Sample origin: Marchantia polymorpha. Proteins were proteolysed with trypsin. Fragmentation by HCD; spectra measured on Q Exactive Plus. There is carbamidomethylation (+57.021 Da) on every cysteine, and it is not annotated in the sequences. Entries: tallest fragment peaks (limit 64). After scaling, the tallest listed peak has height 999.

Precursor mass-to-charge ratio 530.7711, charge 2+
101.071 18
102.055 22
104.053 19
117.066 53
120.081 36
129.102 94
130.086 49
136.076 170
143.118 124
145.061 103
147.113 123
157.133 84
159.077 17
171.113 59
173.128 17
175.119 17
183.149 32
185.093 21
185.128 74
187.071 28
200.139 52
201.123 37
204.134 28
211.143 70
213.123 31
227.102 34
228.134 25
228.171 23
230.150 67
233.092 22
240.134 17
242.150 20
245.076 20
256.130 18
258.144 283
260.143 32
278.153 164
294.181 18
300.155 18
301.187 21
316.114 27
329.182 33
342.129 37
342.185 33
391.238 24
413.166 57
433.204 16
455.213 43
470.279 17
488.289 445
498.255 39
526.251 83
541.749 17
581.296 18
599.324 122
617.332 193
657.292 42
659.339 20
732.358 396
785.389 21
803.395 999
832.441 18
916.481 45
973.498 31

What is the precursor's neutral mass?
Subtract 1.00728 from the m/z and multiply the result by 2: 1059.528 Da.

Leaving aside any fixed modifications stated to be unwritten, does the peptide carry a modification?
Nope.

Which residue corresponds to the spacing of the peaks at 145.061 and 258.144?
The peaks are 113.083 apart, matching leucine or isoleucine (L/I) with residue mass 113.084.

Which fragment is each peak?
803.395 → y7
488.289 → y4
732.358 → y6
258.144 → b3
617.332 → y5
278.153 → y2
143.118 → internal GI-CO
147.113 → y1
599.324 → y5-H2O
145.061 → b2
129.102 → y1-H2O
157.133 → internal IA-CO
185.128 → internal IA
211.143 → internal PL
230.150 → a3
171.113 → internal GI
413.166 → internal ADEP
117.066 → a2
130.086 → y1-NH3
916.481 → y8
455.213 → internal DEPL
342.129 → internal DEP
227.102 → internal EP
329.182 → b4
342.185 → internal PLM
183.149 → internal PL-CO
260.143 → y2-H2O
973.498 → y9
187.071 → internal AD
316.114 → internal ADE
391.238 → y3
102.055 → immonium E
301.187 → a4
785.389 → y7-H2O
245.076 → internal DE
242.150 → internal GIA
104.053 → immonium M
300.155 → internal IAD
240.134 → b3-H2O
470.279 → y4-H2O
159.077 → internal AD-CO

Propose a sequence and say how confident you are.
1. SGIADEPLMK	almost certain, 99%